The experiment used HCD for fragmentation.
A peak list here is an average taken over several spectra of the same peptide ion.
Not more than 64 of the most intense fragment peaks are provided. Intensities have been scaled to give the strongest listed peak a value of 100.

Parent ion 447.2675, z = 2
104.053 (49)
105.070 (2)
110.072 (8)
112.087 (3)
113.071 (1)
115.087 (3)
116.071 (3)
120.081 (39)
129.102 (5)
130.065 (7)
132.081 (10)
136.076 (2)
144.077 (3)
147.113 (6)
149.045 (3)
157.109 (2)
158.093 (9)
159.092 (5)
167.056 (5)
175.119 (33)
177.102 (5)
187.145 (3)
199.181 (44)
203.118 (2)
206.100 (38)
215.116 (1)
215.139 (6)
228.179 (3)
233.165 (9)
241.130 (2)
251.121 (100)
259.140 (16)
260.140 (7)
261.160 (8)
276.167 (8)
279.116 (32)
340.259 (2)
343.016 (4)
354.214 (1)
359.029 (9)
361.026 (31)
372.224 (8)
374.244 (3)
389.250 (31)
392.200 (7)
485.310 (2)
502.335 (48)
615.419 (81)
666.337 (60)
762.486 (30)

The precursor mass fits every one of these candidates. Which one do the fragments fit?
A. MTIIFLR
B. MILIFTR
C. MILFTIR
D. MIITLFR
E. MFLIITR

E - MFLIITR. In terms of matched b and y ions, the counts are 2 for A, 3 for B, 3 for C, 2 for D and 8 for E.

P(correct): 99%
Peaks accounted for: 175.12 is y1 | 276.17 is y2 | 389.25 is y3 | 502.34 is y4 | 615.42 is y5 | 762.49 is y6 | 279.12 is b2 | 392.20 is b3 | 157.11 is y1-H2O | 158.09 is y1-NH3 | 259.14 is y2-NH3 | 372.22 is y3-NH3 | 485.31 is y4-NH3 | 251.12 is a2 | 187.15 is internal-IT-CO | 215.14 is internal-IT | 233.17 is internal-FL-CO | 261.16 is internal-FL | 340.26 is internal-LII | 374.24 is internal-FLI | 104.05 is immonium M | 112.09 is immonium R-NH3 | 120.08 is immonium F | 260.14 is y2-NH3 isotope